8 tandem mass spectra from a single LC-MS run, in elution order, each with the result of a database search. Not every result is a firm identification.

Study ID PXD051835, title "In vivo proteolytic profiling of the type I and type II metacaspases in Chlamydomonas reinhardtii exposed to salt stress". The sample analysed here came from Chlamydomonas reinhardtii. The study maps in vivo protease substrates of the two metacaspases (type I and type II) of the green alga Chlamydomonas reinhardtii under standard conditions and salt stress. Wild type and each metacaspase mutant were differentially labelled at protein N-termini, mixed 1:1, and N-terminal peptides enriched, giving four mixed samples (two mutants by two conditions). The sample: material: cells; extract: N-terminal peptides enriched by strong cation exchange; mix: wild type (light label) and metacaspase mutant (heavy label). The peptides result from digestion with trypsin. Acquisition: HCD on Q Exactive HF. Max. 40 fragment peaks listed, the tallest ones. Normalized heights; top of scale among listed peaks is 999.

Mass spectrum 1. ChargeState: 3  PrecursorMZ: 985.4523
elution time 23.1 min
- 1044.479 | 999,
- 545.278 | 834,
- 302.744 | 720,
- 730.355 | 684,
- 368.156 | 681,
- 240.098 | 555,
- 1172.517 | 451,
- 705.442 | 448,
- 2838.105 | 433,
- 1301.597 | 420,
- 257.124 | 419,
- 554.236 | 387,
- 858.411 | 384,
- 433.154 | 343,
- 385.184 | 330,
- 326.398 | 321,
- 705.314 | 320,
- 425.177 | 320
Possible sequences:
  QQQQGQQQQEGQQQEQGEQGQGQGQR with an M+1 precursor (prob. 75%)
Matched peaks: b2-NH3 240.10, b2 257.12, b3-NH3 368.16, b3 385.18, y5 545.28, y7 730.36, y8 858.41, y10 1044.48, y11 1172.52, y12 1301.60

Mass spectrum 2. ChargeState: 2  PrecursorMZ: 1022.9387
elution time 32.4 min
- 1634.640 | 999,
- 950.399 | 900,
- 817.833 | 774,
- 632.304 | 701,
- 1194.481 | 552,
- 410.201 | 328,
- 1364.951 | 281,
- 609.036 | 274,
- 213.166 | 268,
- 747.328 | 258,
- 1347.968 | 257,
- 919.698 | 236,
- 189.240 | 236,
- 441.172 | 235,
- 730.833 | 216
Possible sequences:
  SGPPAPGNGDSGSTDDGTGAGGGR with an M+1 precursor (prob. 60%)
Matched peaks: b5 410.20, y8 632.30, y9 747.33, y19(2+) 817.83, y22(2+) 950.40, y14 1194.48, y19 1634.64

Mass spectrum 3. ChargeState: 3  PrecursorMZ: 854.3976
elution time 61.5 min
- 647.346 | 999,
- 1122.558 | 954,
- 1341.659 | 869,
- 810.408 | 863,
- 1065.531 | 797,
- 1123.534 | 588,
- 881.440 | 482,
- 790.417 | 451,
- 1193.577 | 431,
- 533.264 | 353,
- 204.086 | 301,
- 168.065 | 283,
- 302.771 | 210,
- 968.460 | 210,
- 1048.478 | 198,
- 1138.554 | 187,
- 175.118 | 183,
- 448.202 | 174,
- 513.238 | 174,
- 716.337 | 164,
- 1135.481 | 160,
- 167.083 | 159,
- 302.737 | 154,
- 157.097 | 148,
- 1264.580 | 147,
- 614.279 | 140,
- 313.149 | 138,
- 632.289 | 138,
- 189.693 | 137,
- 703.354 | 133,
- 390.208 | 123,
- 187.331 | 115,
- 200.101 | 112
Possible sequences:
  STSATTTTTSGN[Deamidated]GAGAAGPSAYGTVQSR with an M+1 precursor (prob. 80%)
  STSATTTTTSGNGAGAAGPSAYGTVQSR with an M+2 precursor (prob. 10%)
Matched peaks (best match): y1 175.12, int AGA 200.10, int AGPS 313.15, y3 390.21, b5 448.20, y10(2+) 533.26, b7-H2O 632.29, y6 647.35, y7 810.41, y8 881.44, y23-NH3(2+) 1048.48, y10 1065.53, y11 1122.56, y12 1193.58

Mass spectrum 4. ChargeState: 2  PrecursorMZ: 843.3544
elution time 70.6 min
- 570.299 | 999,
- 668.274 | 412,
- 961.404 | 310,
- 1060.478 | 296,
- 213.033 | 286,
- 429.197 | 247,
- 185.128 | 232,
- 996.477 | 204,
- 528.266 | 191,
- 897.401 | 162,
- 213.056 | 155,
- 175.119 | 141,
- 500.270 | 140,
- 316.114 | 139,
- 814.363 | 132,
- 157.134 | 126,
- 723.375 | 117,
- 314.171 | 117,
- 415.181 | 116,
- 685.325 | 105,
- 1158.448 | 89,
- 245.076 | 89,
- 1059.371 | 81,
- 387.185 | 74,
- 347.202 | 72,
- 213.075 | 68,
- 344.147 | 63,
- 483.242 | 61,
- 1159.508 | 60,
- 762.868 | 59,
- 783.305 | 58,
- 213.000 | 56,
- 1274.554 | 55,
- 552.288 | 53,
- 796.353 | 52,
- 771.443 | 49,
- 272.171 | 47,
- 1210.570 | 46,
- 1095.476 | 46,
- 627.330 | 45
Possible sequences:
  LAEDVVM[Oxidation]EDPGS[Phospho]TAR (prob. 95%)
Matched peaks: a2 157.13, y1 175.12, b2 185.13, int ED 245.08, b3 314.17, int AED 316.11, int EDV 344.15, y3 347.20, int AEDV 415.18, b4 429.20, a5 500.27, b5 528.27, y6-H3PO4 570.30, b6 627.33, y6 668.27, y7-H3PO4 685.33, y7 783.31, y8-H3PO4 814.36, y9-H3PO4 961.40, y9 1059.37, y10-H3PO4 1060.48, y10 1158.45, y12-H3PO4 1274.55

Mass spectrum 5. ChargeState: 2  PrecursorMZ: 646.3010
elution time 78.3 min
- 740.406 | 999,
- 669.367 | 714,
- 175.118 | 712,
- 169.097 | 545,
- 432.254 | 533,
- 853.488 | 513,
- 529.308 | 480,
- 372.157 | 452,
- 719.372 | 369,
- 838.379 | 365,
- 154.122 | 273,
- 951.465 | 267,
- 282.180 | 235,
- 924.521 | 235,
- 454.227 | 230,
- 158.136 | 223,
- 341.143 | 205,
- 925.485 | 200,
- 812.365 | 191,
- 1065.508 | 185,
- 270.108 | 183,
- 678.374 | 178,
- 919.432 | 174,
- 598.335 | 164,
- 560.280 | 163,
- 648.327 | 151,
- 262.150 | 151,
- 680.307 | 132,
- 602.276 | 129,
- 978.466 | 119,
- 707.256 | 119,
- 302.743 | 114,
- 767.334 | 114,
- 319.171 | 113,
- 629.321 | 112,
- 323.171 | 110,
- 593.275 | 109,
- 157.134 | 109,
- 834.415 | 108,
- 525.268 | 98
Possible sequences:
  GDPALAAS[Phospho]PLGSR (prob. 99%)
Matched peaks: int PA 169.10, y1 175.12, y2 262.15, b3 270.11, int PAL 282.18, y3 319.17, b4 341.14, y4 432.25, b5 454.23, b6 525.27, y5 529.31, y11(2+) 560.28, y6-H3PO4 598.34, y7-H3PO4 669.37, y8-H3PO4 740.41, y7 767.33, y8 838.38, y9-H3PO4 853.49, y10-H3PO4 924.52, y9 951.47

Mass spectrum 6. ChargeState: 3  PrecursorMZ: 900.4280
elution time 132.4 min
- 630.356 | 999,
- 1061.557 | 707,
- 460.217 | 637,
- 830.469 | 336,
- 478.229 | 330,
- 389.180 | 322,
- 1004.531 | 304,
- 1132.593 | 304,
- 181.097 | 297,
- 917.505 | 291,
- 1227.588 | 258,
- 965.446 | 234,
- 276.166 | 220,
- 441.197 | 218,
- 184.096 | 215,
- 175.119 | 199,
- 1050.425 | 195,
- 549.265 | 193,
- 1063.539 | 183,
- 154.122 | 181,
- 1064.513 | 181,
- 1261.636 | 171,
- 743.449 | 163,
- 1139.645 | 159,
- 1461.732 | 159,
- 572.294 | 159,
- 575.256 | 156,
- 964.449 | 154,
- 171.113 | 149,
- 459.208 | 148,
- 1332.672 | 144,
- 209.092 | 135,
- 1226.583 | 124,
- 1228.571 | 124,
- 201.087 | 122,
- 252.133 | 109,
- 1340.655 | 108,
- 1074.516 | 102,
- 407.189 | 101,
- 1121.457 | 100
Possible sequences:
  QPPTAAEDQEAVEAEAGSSSLPSLASR with an M+1 precursor (prob. 45%)
  Q[Deamidated]PPTAAEDQEAVEAEAGSSSLPSLASR (prob. 40%)
  QPPTAAEDQ[Deamidated]EAVEAEAGSSSLPSLASR (prob. 5%)
Matched peaks (best match): int AV 171.11, y1 175.12, int AE 201.09, b2-NH3 209.09, b4-NH3 407.19, b5-NH3 478.23, b6-NH3 549.27, y6 630.36, y8 830.47, y9 917.51, y10 1004.53, y11 1061.56, y12 1132.59, y25-NH3(2+) 1228.57, y13 1261.64, y14 1332.67

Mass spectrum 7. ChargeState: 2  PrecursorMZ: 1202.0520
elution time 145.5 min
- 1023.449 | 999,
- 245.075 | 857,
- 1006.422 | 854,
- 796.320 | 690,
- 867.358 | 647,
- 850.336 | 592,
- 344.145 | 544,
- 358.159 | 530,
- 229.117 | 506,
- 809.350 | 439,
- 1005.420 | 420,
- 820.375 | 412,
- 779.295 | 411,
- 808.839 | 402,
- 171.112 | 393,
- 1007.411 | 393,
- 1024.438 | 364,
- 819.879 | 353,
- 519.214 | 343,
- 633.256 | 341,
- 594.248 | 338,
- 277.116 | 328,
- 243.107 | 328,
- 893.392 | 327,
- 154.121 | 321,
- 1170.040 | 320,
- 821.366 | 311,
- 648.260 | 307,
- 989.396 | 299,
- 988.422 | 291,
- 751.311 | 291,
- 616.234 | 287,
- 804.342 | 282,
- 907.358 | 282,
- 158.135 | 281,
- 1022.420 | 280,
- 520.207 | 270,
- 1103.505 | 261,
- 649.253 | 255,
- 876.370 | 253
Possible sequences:
  FENQNYAGVTTNNYALDEVVAA (prob. 90%)
Matched peaks: b2 277.12, int DEV 344.15, int LDE 358.16, b4 519.21, int NQNY 520.21, b5-NH3 616.23, b5 633.26, b6-NH3 779.30, b6 796.32, b7-NH3 850.34, b7 867.36, b8-NH3 907.36, b9-H2O 1005.42, b9-NH3 1006.42, b9 1023.45

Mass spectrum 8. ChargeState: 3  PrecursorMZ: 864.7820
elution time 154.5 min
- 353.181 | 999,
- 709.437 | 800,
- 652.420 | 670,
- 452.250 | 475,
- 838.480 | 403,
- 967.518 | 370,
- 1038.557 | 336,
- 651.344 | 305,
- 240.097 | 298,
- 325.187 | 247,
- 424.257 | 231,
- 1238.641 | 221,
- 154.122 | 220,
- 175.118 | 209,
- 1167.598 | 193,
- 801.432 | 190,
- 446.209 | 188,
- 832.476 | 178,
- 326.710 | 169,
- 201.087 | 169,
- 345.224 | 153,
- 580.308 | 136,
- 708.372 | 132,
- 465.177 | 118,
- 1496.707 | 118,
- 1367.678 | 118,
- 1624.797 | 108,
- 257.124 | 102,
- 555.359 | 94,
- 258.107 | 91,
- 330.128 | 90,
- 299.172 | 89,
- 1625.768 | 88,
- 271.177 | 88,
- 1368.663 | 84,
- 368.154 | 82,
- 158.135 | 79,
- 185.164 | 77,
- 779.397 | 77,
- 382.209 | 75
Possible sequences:
  QQLVQAGAGIQEEAEAEEGPPLGLR with an M+2 precursor (prob. 80%)
  Q[Deamidated]QLVQAGAGIQEEAEAEEGPPLGLR with an M+1 precursor (prob. 15%)
Matched peaks (best match): y1 175.12, int EA 201.09, b2-NH3 240.10, b2 257.12, int QE 258.11, y2-NH3 271.18, int VQA 299.17, y6(2+) 326.71, int EEA 330.13, y3 345.22, b3-NH3 353.18, b4-NH3 452.25, y5 555.36, b5-NH3 580.31, b6-NH3 651.34, y6 652.42, b7-NH3 708.37, y7 709.44, b8-NH3 779.40, y8 838.48, y9 967.52, y10 1038.56, y11 1167.60, y12 1238.64, y13 1367.68, y14 1496.71, y15 1624.80